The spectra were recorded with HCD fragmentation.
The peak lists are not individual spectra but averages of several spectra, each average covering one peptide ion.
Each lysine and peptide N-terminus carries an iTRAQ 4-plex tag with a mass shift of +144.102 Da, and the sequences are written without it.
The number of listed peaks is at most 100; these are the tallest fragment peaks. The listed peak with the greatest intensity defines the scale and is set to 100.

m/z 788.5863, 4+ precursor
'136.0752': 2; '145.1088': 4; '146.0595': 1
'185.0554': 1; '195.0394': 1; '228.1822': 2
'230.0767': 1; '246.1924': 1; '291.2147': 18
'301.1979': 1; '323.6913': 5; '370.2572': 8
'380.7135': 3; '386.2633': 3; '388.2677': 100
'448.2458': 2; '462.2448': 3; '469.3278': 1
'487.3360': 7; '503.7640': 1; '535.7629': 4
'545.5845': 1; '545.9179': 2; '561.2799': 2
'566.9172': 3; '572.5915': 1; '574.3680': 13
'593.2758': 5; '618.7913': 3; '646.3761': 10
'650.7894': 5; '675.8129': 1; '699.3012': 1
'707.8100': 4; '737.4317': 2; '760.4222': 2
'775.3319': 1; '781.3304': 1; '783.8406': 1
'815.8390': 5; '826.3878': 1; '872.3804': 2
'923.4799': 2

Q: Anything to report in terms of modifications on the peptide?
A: Yes. Mods: oxidation on M6, oxidation on M10 and phosphorylation on S11.

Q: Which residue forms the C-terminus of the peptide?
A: K, that is, lysine.

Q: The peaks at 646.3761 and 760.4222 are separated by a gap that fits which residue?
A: Gap 114.0461: asparagine (N), residue mass 114.0429.

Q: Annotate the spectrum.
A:
y1: 291.2147
y2: 388.2677
y3: 487.3360
y4: 574.3680
y5: 737.4317
b3: 646.3761
b3++: 323.6913
b4: 760.4222
b4++: 380.7135
b5: 923.4799
b5++: 462.2448
b6++: 535.7629
b7++: 593.2758
b8++: 650.7894
b9++: 707.8100
b10++: 781.3304
y2-H2O: 370.2572
y3-H2O: 469.3278
b9-NH3++: 699.3012
b11-H3PO4++: 815.8390
b12-H3PO4++: 872.3804
ND internal: 230.0767
Imm-Y: 136.0752
intact tag: 145.1088

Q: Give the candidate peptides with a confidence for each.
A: {"KNDNYM(ox)DDNM(ox)S(ph)IDDNDNYSVPK": "98%"}

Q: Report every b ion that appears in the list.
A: b3, b4, b5, b6, b7, b8, b9 and b10.

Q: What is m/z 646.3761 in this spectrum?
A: Peak m/z 646.3761 -> b3: the first 3 residues (KND), charge 1+.

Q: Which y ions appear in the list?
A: y1, y2, y3, y4 and y5.